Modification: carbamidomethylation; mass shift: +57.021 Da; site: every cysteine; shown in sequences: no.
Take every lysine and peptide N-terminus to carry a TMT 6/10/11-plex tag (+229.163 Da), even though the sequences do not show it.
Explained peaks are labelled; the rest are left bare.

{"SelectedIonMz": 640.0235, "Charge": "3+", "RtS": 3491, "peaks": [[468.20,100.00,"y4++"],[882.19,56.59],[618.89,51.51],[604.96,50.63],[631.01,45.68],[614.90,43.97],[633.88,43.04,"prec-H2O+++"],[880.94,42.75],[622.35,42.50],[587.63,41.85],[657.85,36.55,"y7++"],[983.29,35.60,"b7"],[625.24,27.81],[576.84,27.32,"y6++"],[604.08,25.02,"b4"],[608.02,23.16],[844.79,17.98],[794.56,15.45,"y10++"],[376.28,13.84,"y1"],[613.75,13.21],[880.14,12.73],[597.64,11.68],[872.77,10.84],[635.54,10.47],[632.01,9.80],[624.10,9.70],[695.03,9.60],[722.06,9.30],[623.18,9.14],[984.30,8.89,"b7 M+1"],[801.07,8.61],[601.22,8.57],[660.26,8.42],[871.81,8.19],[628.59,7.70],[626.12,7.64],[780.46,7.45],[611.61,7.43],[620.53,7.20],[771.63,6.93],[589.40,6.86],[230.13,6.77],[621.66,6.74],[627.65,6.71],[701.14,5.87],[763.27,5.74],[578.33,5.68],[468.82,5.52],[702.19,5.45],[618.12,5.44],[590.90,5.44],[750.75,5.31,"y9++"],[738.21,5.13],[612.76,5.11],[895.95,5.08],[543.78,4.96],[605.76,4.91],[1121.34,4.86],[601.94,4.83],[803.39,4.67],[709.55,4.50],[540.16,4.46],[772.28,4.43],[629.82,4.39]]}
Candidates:
#1 TSADYTDAMKK - very likely
Modifications: only the fixed ones
Elemental formula: C75[13C]12H143N16[15N]3O26S
Matched intensity: 29%
Measured neutral mass: 1917.049 Da
Residues the ladder does not order: A3-D4, T6-D7, A8-K10

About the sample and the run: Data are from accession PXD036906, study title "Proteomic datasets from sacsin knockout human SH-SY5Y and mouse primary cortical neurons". Biological source: Mus musculus. Digestion enzyme: trypsin. Spectra were acquired by CID fragmentation. The fragment scans are low resolution (about ±0.5 m/z).